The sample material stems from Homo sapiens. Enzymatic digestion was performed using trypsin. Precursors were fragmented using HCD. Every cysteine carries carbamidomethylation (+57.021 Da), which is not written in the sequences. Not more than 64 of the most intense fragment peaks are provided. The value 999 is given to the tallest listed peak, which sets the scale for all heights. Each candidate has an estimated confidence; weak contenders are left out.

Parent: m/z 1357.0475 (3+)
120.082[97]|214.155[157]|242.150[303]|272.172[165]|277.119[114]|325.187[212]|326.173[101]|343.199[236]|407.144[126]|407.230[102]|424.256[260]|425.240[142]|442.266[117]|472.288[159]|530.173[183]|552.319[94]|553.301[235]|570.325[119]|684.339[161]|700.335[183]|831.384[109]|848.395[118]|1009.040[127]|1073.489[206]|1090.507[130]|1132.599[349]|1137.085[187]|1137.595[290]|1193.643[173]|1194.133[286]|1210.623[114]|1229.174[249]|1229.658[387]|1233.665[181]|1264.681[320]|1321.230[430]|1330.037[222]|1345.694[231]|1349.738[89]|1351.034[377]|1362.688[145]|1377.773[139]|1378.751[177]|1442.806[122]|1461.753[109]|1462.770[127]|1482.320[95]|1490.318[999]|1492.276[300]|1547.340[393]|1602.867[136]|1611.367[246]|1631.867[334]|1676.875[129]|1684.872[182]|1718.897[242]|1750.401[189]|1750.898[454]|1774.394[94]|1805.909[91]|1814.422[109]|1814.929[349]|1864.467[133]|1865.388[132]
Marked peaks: 1490.318: y27²⁺ | 1750.898: y31²⁺ M+1 | 1321.230: y24²⁺ | 1547.340: y28²⁺ | 1351.034: prec-H2O³⁺ | 1132.599: y10 | 1814.929: y32²⁺ M+1 | 1631.867: y15 | 1264.681: y23²⁺ | 242.150: b2 | 1137.595: y20²⁺ M+1 | 424.256: b4-H2O | 1229.174: y22²⁺ | 1611.367: y29²⁺ | 343.199: b3 | 553.301: b5-NH3 | 1345.694: b24-NH3²⁺ | 325.187: b3-H2O | 1073.489: b9-NH3 | 1750.401: y31²⁺ | 1137.085: y20²⁺ | 1684.872: y30²⁺ | 1233.665: y11 | 1193.643: y21²⁺ | 272.172: y2 | 684.339: b6-NH3 | 472.288: y4 | 214.155: a2 | 1362.688: y12 | 425.240: b4-NH3 | 1377.773: y25²⁺ | 1602.867: y29-NH3²⁺ | 1090.507: b9 | 407.144: int QMM(ox) | 570.325: b5 | 848.395: b7 | 442.266: b4 | 1210.623: b21-H2O²⁺ | 831.384: b7-NH3 | 1461.753: y13 | 1814.422: y32²⁺ | 326.173: b3-NH3 | 552.319: b5-H2O | 1805.909: y32-NH3²⁺
Peptide call: QLTVQMM(ox)QNPQILAALQERLDGLVETPTGYIESLPR, more likely than not; or QLTVQM(ox)MQNPQILAALQERLDGLVETPTGYIESLPR, less likely
These differ only in where the modification sits.
Source protein: Nucleosome assembly protein 1-like 1 (NAP1L1, P55209)
Organism: Homo sapiens